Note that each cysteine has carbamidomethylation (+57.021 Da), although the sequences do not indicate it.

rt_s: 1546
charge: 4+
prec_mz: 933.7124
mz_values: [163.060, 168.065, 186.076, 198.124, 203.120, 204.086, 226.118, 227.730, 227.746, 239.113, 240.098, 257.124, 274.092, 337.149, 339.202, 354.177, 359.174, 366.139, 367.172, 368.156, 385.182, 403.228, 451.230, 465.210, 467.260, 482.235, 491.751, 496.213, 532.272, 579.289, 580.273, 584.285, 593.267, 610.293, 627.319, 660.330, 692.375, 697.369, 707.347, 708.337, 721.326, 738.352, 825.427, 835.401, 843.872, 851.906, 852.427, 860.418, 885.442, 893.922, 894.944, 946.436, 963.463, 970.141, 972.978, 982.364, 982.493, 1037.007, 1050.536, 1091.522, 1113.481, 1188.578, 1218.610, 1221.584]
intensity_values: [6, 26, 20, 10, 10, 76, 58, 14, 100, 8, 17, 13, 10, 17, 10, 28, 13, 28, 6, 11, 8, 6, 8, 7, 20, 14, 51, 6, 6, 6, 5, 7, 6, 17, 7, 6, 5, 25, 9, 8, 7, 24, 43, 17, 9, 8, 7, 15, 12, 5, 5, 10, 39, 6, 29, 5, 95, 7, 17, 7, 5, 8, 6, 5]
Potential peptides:
1. VMQPQLQPQPQQQQQPQPQQQQQPPQQEQQK: 90%
Elemental formula: C157H251N51O53S
Cleavages seen: 13 of 30
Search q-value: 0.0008
Precursor neutral mass: 3730.820 Da
Peak identities: 203.120 a2, 339.202 PQL internal, 354.177 QPQ internal, 359.174 b3, 385.182 QQQ internal, 403.228 y3, 451.230 QPQP internal, 467.260 QPQL internal, 482.235 QPQQ internal, 491.751 y8++, 532.272 y4, 579.289 PQPQQ internal, 580.273 PPQQE internal, 584.285 b5, 610.293 PQQQQ internal, 660.330 y5, 692.375 PQLQPQ internal, 697.369 b6, 707.347 PQPQQQ internal, 738.352 PQQQQQ internal, 825.427 b7, 851.906 y14-NH3++, 860.418 y14++, 885.442 y7, 972.978 y16++, 982.493 y8, 1037.007 y17++, 1050.536 b9, 1221.584 y10-NH3

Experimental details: Digestion of the proteins employed trypsin. Fragmentation mode: HCD.